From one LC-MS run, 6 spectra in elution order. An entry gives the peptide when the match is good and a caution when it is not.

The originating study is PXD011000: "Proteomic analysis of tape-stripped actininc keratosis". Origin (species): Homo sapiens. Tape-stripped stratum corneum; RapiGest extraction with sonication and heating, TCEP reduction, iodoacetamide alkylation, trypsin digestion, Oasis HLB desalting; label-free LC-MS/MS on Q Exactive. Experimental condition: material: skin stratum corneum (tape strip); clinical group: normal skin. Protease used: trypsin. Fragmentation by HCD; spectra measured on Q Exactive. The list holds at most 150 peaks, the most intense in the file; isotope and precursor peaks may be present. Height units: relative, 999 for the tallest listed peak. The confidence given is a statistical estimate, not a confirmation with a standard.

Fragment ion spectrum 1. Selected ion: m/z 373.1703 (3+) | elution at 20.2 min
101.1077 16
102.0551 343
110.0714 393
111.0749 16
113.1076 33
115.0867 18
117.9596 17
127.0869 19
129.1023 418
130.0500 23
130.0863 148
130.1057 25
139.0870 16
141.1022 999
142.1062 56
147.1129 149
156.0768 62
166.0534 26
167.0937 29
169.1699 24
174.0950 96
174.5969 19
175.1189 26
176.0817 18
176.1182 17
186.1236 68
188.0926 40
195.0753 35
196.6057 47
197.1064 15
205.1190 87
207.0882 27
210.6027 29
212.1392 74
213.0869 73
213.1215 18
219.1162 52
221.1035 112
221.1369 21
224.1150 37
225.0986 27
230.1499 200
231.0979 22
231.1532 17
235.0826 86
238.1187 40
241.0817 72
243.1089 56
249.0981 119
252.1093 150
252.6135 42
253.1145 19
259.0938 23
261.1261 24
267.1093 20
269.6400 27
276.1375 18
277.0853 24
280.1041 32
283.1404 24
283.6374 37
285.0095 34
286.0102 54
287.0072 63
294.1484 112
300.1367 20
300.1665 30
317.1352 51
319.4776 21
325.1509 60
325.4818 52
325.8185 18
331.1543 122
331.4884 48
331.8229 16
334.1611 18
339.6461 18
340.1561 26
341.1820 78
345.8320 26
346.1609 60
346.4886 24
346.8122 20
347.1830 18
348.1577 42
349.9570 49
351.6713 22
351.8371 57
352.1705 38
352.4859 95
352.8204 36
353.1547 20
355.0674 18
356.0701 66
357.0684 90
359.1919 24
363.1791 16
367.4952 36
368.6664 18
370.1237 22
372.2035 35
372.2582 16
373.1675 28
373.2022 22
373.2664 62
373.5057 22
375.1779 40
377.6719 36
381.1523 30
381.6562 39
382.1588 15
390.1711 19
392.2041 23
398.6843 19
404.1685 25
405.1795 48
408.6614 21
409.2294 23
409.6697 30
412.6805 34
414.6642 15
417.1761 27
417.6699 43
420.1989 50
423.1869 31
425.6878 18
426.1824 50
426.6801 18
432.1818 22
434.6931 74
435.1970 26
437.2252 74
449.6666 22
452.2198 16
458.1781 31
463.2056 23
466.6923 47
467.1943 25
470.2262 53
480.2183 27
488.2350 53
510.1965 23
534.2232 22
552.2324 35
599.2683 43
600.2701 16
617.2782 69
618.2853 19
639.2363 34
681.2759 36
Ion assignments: 147.11: y1 +K; 294.15: y2 +M[Oxidation]; 423.19: y3 +E; 552.23: y4 +E; 681.28: y5 +E; 409.67: y6++ +H; 466.69: y7++ +N; 186.12: b1 +[Carbamidomethyl]-K; 300.17: b2 +N; 437.23: b3 +H; 219.12: b3++; 283.64: b4++ +E; 348.16: b5++ +E; 412.68: b6++ +E; 129.10: y1-H2O; 130.09: y1-NH3; 230.15: y2-CH4SO; 276.14: y2-H2O; 359.19: y3-CH4SO; 405.18: y3-H2O; 488.24: y4-CH4SO; 534.22: y4-H2O; 617.28: y5-CH4SO; 377.67: y6-CH4SO++; 434.69: y7-CH4SO++; 458.18: y7-NH3++; 283.14: b2-NH3; 420.20: b3-NH3; 210.60: b3-NH3++; 339.65: b5-NH3++; 404.17: b6-NH3++; 409.23: a3; 351.84: parent-CH4SO+++; 367.50: parent-NH3+++; 373.17: parent+++; 381.15: int NHE; 510.20: int NHEE; 101.11: Imm-K; 102.06: Imm-E; 110.07: Imm-H; 111.07: Imm-H iso1; 130.11: y1-H2O iso1; 231.15: y2-CH4SO iso1; 352.17: parent-CH4SO+++ iso1; 373.51: parent+++ iso1; 382.16: int NHE iso1; 435.20: y7-CH4SO++ iso1; 467.19: y7++ iso1; 618.29: y5-CH4SO iso1
Assignment: [Carbamidomethyl]-KNHEEEM[Oxidation]K
Certainty: 80%
Lower-ranked matches: K[Carbamidomethyl]NHEEEM[Oxidation]K (5%)

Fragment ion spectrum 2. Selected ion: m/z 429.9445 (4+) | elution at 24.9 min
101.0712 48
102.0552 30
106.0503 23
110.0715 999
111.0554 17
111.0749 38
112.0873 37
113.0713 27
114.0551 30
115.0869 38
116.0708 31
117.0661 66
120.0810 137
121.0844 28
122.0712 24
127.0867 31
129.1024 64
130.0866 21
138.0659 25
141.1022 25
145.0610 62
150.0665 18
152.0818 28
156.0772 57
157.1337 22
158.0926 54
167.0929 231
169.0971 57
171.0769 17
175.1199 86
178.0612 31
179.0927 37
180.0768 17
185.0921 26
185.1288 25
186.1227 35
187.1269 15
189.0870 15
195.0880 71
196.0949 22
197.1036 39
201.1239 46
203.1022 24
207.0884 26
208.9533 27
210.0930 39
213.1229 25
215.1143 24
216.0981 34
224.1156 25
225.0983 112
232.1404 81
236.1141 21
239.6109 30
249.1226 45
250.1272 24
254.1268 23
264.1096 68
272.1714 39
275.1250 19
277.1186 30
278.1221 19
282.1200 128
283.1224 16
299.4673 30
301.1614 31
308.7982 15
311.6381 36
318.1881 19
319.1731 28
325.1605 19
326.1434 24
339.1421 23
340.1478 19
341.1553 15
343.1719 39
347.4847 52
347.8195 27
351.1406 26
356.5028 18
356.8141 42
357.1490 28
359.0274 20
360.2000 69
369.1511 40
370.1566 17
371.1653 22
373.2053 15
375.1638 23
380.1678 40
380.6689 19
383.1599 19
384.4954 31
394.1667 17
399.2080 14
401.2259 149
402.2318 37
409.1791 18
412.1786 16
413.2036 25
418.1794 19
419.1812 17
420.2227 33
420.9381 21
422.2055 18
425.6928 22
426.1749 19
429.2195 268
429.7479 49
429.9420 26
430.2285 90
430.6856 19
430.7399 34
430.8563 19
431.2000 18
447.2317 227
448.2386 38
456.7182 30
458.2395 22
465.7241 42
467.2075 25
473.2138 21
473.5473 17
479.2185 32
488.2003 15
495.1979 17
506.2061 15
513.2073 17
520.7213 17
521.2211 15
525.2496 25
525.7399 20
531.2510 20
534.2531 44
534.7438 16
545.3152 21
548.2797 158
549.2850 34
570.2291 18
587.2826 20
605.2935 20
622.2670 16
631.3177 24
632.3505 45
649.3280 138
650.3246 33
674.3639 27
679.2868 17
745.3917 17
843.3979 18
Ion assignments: 175.12: y1 +R; 232.14: y2 +G; 360.20: y3 +Q; 447.23: y4 +S; 548.28: y5 +T; 649.33: y6 +T; 422.21: y7++ +H[Carbamidomethyl]; 465.72: y8++ +S; 534.25: y9++ +H; 356.50: y9+++; 479.22: y13+++; 145.06: b2 +SG; 282.12: b3 +H; 369.15: b4 +S; 426.17: b5 +G; 513.21: b6 +S; 394.17: b8++ +HH; 356.81: b10+++ +SH[Carbamidomethyl]; 679.29: b13++ +TTS; 158.09: y1-NH3; 215.11: y2-NH3; 343.17: y3-NH3; 429.22: y4-H2O; 531.25: y5-NH3; 631.32: y6-H2O; 413.20: y7-H2O++; 456.72: y8-H2O++; 525.25: y9-H2O++; 525.74: y9-NH3++; 264.11: b3-H2O; 351.14: b4-H2O; 495.20: b6-H2O; 117.07: a2; 254.13: a3; 341.16: a4; 425.69: parent-NH3++++; 429.94: parent++++; 167.09: int GH-CO; 171.08: int TS-H2O; 185.09: int TT-H2O; 189.09: int TS; 195.09: int GH; 197.10: int HS-CO; 203.10: int TT; 207.09: int HS-H2O; 216.10: int SQ; 225.10: int HS; 275.13: int HH; 339.14: int GHSG; 419.18: int HSH[Carbamidomethyl]; 101.07: Imm-Q; 110.07: Imm-H; 112.09: Imm-R-NH3; 111.07: Imm-H iso1; 283.12: b3 iso1; 357.15: b10+++ iso1; 370.16: b4 iso1; 448.24: y4 iso1; 549.29: y5 iso1
Assignment: SGHSGSHHSH[Carbamidomethyl]TTSQGR
Certainty: 60%
Lower-ranked matches: SGHSGSHH[Carbamidomethyl]SHTTSQGR (10%)

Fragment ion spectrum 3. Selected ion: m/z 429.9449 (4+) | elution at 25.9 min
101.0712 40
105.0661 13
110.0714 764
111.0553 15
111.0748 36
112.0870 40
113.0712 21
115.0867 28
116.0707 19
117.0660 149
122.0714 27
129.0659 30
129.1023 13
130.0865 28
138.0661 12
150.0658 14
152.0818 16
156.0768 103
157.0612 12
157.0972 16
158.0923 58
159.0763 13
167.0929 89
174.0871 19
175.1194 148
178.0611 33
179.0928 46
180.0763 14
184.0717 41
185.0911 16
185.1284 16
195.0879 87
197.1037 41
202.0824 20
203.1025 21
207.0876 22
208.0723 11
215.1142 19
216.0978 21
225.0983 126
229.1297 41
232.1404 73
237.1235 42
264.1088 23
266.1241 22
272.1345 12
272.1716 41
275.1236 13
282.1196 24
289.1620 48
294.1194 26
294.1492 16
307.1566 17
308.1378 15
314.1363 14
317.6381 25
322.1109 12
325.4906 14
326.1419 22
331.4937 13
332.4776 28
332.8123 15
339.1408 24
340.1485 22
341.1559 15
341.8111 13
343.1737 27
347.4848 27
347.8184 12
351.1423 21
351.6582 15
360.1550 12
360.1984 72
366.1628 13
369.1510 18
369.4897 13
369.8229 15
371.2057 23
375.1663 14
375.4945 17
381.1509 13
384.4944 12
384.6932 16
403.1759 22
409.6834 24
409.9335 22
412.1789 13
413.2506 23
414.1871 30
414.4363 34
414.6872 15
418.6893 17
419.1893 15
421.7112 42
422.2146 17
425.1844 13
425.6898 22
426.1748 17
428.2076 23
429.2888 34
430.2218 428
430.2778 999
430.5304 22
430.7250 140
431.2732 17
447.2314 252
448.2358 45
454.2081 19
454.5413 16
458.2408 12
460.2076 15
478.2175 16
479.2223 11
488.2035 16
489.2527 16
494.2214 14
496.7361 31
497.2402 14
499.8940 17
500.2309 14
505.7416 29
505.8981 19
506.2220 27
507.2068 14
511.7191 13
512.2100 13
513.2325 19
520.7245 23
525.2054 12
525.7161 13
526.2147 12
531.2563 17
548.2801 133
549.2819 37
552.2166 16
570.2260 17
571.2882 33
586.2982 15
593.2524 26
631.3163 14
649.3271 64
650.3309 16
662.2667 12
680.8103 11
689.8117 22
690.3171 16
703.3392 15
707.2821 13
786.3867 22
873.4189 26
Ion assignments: 175.12: y1 +R; 232.14: y2 +G; 360.20: y3 +Q; 447.23: y4 +S; 548.28: y5 +T; 649.33: y6 +T; 786.39: y7 +H; 873.42: y8 +S; 505.74: y9++ +H; 689.81: y13++; 460.21: y13+++; 505.90: y14+++ +H; 202.08: b2 +[Carbamidomethyl]-SG; 339.14: b3 +H; 426.17: b4 +S; 570.23: b6 +GS; 707.28: b7 +H; 282.12: b8+++ +H; 158.09: y1-NH3; 215.11: y2-NH3; 343.17: y3-NH3; 531.26: y5-NH3; 631.32: y6-H2O; 384.69: y7-H2O++; 428.21: y8-H2O++; 496.74: y9-H2O++; 680.81: y13-H2O++; 184.07: b2-H2O; 552.22: b6-H2O; 525.72: b10-H2O++; 117.07: a1; 174.09: a2; 425.69: parent-NH3++++; 167.09: int GH-CO; 185.09: int TT-H2O; 195.09: int GH; 197.10: int HS-CO; 203.10: int TT; 207.09: int HS-H2O; 216.10: int SQ; 225.10: int HS; 275.12: int HH; 369.15: int HSGS; 101.07: Imm-Q; 110.07: Imm-H; 112.09: Imm-R-NH3; 111.07: Imm-H iso1; 448.24: y4 iso1; 497.24: y9-H2O++ iso1; 526.21: b10-H2O++ iso1; 549.28: y5 iso1; 650.33: y6 iso1; 690.32: y13++ iso1
Assignment: [Carbamidomethyl]-SGHSGSHHSHTTSQGR
Certainty: 70%

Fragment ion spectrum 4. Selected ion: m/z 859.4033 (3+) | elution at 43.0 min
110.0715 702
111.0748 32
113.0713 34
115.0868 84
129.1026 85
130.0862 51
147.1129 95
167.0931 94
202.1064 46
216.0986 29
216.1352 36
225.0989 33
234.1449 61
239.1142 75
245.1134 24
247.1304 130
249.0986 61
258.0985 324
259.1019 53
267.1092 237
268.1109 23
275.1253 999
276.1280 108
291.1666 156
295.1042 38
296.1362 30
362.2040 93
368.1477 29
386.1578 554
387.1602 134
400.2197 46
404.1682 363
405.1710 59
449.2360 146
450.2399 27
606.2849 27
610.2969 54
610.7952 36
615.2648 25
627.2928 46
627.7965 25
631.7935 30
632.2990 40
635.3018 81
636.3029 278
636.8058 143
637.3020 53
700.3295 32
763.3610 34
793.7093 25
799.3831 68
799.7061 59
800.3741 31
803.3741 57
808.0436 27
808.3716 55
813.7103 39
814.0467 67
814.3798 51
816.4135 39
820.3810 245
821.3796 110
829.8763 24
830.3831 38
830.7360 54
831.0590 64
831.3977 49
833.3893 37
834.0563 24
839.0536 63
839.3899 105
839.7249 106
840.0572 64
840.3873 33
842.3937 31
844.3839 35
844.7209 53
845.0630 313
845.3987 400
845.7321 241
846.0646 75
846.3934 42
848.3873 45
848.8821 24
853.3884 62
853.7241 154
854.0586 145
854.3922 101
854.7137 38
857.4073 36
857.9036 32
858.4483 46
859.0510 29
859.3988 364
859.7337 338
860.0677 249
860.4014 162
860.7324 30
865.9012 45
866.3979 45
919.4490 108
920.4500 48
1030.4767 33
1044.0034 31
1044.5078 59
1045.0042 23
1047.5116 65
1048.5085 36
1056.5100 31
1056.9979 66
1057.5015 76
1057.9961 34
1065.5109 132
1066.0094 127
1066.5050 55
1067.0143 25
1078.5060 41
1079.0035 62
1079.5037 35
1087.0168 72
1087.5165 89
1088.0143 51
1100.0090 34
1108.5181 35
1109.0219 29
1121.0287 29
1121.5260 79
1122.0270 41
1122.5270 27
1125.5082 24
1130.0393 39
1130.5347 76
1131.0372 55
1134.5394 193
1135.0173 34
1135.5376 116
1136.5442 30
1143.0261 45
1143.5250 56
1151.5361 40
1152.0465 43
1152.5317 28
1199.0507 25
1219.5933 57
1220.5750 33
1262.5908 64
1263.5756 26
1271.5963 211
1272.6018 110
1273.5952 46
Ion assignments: 147.11: y1 +K; 234.14: y2 +S; 291.17: y3 +G; 362.20: y4 +A; 449.24: y5 +S; 635.30: y7 +GE; 763.36: y8 +Q; 820.38: y9 +G; 919.45: y10 +V; 830.38: y17++; 865.90: y18++ +A; 275.13: b2 +HH; 404.17: b3 +E; 1143.03: b22++; 129.10: y1-H2O; 130.09: y1-NH3; 216.14: y2-H2O; 1030.48: y11-H2O; 386.16: b3-H2O; 247.13: a2; 216.10: int AGS; 225.10: int HS; 239.11: int HE-CO; 249.10: int HE-H2O; 267.11: int HE; 110.07: Imm-H; 111.07: Imm-H iso1; 268.11: int HE iso1; 276.13: b2 iso1; 387.16: b3-H2O iso1; 405.17: b3 iso1; 450.24: y5 iso1; 636.30: y7 iso1; 637.30: y7 iso2; 821.38: y9 iso1; 866.40: y18++ iso1; 920.45: y10 iso1; 1143.53: b22++ iso1
Assignment: HHEPSTRAGSSRHSQ[Deamidated]VGQGESAGSK with an M+1 precursor
Certainty: 55%
Lower-ranked matches: HHEPSTRAGSSRHSQVGQGESAGSK with an M+2 precursor (30%)
Protein's organism: Homo sapiens

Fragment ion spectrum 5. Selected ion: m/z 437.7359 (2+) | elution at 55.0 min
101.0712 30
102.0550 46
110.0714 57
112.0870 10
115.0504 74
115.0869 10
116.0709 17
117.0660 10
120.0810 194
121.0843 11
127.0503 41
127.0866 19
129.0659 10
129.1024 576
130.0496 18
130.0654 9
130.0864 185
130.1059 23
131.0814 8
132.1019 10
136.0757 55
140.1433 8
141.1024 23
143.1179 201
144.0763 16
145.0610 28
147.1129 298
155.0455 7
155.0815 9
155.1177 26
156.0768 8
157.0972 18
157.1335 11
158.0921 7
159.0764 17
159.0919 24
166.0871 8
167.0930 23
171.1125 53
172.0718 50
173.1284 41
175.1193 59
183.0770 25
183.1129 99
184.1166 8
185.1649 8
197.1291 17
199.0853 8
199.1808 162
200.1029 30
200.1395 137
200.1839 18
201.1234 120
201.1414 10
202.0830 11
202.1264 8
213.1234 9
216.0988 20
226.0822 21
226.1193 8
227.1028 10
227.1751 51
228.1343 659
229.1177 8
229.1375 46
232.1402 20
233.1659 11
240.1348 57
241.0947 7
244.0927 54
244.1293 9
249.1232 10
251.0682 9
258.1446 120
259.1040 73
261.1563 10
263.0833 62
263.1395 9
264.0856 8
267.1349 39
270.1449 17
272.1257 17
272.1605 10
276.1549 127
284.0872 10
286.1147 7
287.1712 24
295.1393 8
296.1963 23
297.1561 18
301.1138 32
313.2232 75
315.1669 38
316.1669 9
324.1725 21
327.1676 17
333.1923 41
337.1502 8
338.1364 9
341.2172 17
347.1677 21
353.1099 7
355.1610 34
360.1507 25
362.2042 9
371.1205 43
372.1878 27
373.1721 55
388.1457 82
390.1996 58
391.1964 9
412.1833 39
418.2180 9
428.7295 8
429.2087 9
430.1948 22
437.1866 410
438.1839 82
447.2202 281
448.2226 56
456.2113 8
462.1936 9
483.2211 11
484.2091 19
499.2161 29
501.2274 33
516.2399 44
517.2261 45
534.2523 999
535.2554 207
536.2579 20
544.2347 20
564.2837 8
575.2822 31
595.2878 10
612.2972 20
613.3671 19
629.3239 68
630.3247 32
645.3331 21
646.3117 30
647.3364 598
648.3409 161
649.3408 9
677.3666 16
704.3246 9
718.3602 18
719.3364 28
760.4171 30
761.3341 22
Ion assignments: 147.11: y1 +K; 276.15: y2 +E; 390.20: y3 +N; 447.22: y4 +G; 534.25: y5 +S; 647.34: y6 +L; 324.17: y6++; 760.42: y7 +L; 115.05: b1 +[Carbamidomethyl]-G; 228.13: b2 +L; 341.22: b3 +L; 129.10: y1-H2O; 130.09: y1-NH3; 258.14: y2-H2O; 372.19: y3-H2O; 373.17: y3-NH3; 429.21: y4-H2O; 430.19: y4-NH3; 516.24: y5-H2O; 517.23: y5-NH3; 629.32: y6-H2O; 315.17: y6-H2O++; 200.14: a2; 313.22: a3; 428.73: parent-H2O++; 117.07: int SG-CO; 127.05: int SG-H2O; 144.08: int GN-CO; 145.06: int SG; 172.07: int GN; 173.13: int LS-CO; 183.11: int LS-H2O; 199.18: int LL-CO; 201.12: int LS; 216.10: int NE-CO; 226.08: int NE-H2O; 227.18: int LL; 241.09: int SGN-H2O; 244.09: int NE; 259.10: int SGN; 301.11: int GNE; 388.15: int SGNE; 102.06: Imm-E; 184.12: int LS-H2O iso1; 200.18: int LL-CO iso1; 201.14: a2 iso1; 202.13: int LS iso1; 229.14: b2 iso1; 448.22: y4 iso1; 535.26: y5 iso1; 536.26: y5 iso2; 630.32: y6-H2O iso1; 648.34: y6 iso1; 649.34: y6 iso2
Assignment: [Carbamidomethyl]-GLLSGNEK
Certainty: 90%
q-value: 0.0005
Order not shown by the fragments: none

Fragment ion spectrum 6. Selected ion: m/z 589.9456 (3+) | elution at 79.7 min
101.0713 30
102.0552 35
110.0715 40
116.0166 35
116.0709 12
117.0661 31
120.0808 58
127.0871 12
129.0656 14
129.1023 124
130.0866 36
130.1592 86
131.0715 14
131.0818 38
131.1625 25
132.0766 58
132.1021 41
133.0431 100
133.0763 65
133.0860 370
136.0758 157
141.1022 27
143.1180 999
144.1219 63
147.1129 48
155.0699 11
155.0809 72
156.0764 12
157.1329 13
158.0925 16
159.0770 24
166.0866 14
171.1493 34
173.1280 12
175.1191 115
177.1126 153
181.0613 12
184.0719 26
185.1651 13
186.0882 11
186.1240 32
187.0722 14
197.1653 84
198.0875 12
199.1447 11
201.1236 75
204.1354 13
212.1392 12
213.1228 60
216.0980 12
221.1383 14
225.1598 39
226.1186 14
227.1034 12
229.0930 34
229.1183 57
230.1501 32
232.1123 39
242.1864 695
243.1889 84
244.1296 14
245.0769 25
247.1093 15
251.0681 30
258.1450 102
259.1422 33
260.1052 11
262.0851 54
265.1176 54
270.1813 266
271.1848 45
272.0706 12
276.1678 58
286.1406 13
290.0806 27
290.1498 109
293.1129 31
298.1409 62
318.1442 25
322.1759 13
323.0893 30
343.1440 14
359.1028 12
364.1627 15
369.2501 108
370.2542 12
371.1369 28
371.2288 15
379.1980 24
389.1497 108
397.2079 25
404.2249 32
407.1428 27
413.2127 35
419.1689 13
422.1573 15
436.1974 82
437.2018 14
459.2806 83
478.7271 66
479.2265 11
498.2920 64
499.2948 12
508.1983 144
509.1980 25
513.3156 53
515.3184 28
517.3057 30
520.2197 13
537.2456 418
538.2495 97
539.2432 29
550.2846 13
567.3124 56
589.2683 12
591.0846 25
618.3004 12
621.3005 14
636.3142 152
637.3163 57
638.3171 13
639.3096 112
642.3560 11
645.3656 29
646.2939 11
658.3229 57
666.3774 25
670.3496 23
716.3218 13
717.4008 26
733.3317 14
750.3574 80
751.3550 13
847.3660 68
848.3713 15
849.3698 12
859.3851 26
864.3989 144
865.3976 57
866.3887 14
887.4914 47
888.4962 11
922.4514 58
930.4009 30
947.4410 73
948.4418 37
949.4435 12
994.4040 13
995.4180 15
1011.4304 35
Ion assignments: 175.12: y1 +R; 276.17: y2 +T; 436.20: y3 +C[Carbamidomethyl]; 537.25: y4 +T; 636.31: y5 +V; 750.36: y6 +N; 864.40: y7 +N; 1011.43: y8 +M[Oxidation]; 270.18: b2 +[Carbamidomethyl]-LV; 369.25: b3 +V; 498.29: b4 +E; 658.32: b5 +C[Carbamidomethyl]; 158.09: y1-NH3; 259.14: y2-NH3; 419.17: y3-NH3; 520.22: y4-NH3; 618.30: y5-H2O; 733.33: y6-NH3; 847.37: y7-NH3; 947.44: y8-CH4SO; 994.40: y8-NH3; 143.12: a1; 242.19: a2; 171.15: int VV-CO; 173.13: int VT-CO; 199.14: int VV; 201.12: int VT; 229.09: int NN; 229.12: int VE; 232.11: int C[Carbamidomethyl]V-CO; 247.11: int VM[Oxidation]; 260.11: int C[Carbamidomethyl]V; 262.09: int M[Oxidation]N; 272.07: int EC[Carbamidomethyl]-H2O; 290.08: int EC[Carbamidomethyl]; 371.14: int VEC[Carbamidomethyl]-H2O; 389.15: int VEC[Carbamidomethyl]; 407.14: int C[Carbamidomethyl]VM[Oxidation]; 102.06: Imm-E; 133.04: Imm-C(cam); 144.12: a1 iso1; 243.19: a2 iso1; 271.18: b2 iso1; 370.25: b3 iso1; 437.20: y3 iso1; 499.29: b4 iso1; 538.25: y4 iso1; 637.32: y5 iso1; 638.32: y5 iso2; 751.36: y6 iso1; 848.37: y7-NH3 iso1; 849.37: y7-NH3 iso2; 865.40: y7 iso1; 948.44: y8-CH4SO iso1; 949.44: y8-CH4SO iso2
Assignment: [Carbamidomethyl]-LVVEC[Carbamidomethyl]VM[Oxidation]NNVTC[Carbamidomethyl]TR
Certainty: 70%